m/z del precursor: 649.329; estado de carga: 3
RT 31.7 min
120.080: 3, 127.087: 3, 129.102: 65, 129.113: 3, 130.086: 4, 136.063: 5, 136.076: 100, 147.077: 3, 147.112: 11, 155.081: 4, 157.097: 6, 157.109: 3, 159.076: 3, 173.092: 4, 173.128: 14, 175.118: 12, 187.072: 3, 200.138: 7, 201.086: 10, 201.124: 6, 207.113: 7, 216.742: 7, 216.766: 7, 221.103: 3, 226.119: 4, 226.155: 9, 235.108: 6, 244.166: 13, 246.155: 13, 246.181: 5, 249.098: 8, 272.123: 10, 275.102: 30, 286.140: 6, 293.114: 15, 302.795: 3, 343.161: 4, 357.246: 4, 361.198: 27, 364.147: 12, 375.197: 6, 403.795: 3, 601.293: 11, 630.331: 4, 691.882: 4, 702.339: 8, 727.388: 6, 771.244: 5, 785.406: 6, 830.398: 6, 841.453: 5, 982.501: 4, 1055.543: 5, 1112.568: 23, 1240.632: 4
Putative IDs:
1. (ac)-SYAEAAAKGPKQTPEEAR | 0.99
PTMs: acetylation on the N-terminus
Elemental formula: C83H132N24O30
Bonds covered: 11 of 17
Order not fixed by the main ion series: S1-Y2, A5-K8, P10-K11, P14-E15
Peak identities:
120.080: 3 ?, 127.087: 3 GP-CO internal, 129.102: 65 ?, 129.113: 3 imm. R, 130.086: 4 ?, 136.063: 5 ?, 136.076: 100 imm. Y, 147.077: 3 ?, 147.112: 11 ?, 155.081: 4 GP internal, 157.097: 6 ?, 157.109: 3 y1-H2O, 159.076: 3 ?, 173.092: 4 AE-CO internal, 173.128: 14 ?, 175.118: 12 y1, 187.072: 3 ?, 200.138: 7 AK internal, 201.086: 10 AE internal, 201.124: 6 ?, 207.113: 7 YA-CO internal, 216.742: 7 ?, 216.766: 7 ?, 221.103: 3 ?, 226.119: 4 ?, 226.155: 9 PK internal, 235.108: 6 YA internal, 244.166: 13 ?, 246.155: 13 y2, 246.181: 5 ?, 249.098: 8 ?, 272.123: 10 AEA internal, 275.102: 30 b2-H2O, 286.140: 6 ?, 293.114: 15 b2, 302.795: 3 ?, 343.161: 4 y6-NH3 2+, 357.246: 4 ?, 361.198: 27 ?, 364.147: 12 b3, 375.197: 6 y3, 403.795: 3 ?, 601.293: 11 y5, 630.331: 4 ?, 691.882: 4 ?, 702.339: 8 y6, 727.388: 6 y14 2+, 771.244: 5 ?, 785.406: 6 ?, 830.398: 6 y7, 841.453: 5 ?, 982.501: 4 ?, 1055.543: 5 y9, 1112.568: 23 y10, 1240.632: 4 ?

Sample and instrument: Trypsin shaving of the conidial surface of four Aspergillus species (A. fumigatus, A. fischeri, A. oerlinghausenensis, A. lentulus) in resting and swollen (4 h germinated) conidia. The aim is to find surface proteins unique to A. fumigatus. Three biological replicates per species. Conditions of this sample: material: conidial surface peptides (trypsin shaving); medium: potato dextrose agar. Proteolysis: trypsin. Run on Q Exactive HF.